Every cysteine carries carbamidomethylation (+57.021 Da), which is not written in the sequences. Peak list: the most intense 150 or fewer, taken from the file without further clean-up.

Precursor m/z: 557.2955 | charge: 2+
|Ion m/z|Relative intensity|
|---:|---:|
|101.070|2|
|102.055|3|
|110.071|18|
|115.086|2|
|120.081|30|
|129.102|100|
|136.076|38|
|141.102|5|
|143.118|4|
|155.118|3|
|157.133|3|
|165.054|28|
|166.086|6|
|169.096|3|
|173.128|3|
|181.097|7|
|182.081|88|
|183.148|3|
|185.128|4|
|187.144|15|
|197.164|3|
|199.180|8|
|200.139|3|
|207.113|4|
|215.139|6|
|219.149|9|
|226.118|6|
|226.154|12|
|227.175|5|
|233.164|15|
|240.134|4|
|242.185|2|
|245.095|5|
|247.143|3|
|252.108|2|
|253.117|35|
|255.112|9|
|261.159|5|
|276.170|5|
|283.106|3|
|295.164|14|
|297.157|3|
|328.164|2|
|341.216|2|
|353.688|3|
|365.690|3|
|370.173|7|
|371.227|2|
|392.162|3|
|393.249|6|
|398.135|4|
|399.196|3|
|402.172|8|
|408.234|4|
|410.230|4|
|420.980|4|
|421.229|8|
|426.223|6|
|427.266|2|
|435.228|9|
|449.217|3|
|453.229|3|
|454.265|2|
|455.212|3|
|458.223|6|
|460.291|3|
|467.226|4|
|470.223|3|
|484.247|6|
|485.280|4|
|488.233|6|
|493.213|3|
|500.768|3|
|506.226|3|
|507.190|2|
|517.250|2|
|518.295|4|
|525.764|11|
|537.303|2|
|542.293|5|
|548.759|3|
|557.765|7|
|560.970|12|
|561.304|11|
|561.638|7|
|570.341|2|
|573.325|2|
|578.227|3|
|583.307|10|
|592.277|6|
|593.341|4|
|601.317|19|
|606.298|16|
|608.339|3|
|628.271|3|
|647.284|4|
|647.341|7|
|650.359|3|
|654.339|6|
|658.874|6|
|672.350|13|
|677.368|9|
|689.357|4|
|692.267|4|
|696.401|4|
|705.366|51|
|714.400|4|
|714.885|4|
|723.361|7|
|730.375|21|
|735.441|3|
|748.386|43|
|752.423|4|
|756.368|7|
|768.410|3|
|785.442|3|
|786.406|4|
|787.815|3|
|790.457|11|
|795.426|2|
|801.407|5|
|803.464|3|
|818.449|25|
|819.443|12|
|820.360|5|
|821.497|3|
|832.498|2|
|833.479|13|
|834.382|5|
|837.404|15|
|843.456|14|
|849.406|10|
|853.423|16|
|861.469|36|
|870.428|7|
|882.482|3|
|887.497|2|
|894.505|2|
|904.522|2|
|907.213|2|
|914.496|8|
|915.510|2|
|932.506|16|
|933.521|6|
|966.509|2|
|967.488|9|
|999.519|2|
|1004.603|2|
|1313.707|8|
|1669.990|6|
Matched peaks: 182.081 [y1 +Y] | 253.117 [y2 +A] | 853.423 [y7] | 966.509 [y8 +L] | 261.159 [b2 +FL] | 518.295 [b4 +KE] | 647.341 [b5 +E] | 748.386 [b6 +T] | 861.469 [b7 +L] | 932.506 [b8 +A] | 730.375 [b6-H2O] | 365.690 [b6-H2O++] | 843.456 [b7-H2O] | 914.496 [b8-H2O] | 233.164 [a2] | 833.479 [a7] | 371.227 [internal LKE] | 488.233 [internal KEET] | 102.055 [imm E] | 120.081 [imm F] | 136.076 [imm Y]
Peptide: FLKEETLAY
Conf.: very strong, 99%
Modified residues: none | Error: +1.0 ppm | Explained intensity: 32% | Source protein: E3 ubiquitin-protein ligase RNF14 (RNF14, Q9UBS8) | Protein positions: 129-137

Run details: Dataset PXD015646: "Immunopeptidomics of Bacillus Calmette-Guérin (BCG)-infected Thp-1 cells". The sample: organism: Homo sapiens infected with Mycobacterium bovis BCG; strain: THP-1; material: macrophage-like cells (PMA-differentiated); treatment: infection with BCG-GFP; extract: HLA class I-bound peptides (W6/32 immunoprecipitation); fraction: pooled even HPLC fractions. No protease step here; the peptides were measured undigested. Spectrometer: Orbitrap Fusion Lumos.